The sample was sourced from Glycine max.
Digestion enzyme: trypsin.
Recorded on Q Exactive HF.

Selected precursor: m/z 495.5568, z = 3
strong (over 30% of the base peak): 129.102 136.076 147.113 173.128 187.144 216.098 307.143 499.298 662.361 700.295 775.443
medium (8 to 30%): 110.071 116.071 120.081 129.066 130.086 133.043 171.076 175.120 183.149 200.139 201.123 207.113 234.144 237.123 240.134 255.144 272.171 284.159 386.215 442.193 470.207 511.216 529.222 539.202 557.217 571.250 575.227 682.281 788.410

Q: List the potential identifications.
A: EKDSDPLETYC(cam)K
Match confidence: 99%
Not ruled out: none

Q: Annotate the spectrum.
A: y1-H2O at 129.102; y1-NH3 at 130.086; C(cam) immonium at 133.043; Y immonium at 136.076; y1 at 147.113; b2-H2O at 240.134; y2 at 307.143; b4-H2O at 442.193; y3 at 470.207; b5-H2O at 557.217; y4 at 571.250; b5 at 575.227; y5-H2O at 682.281; y5 at 700.295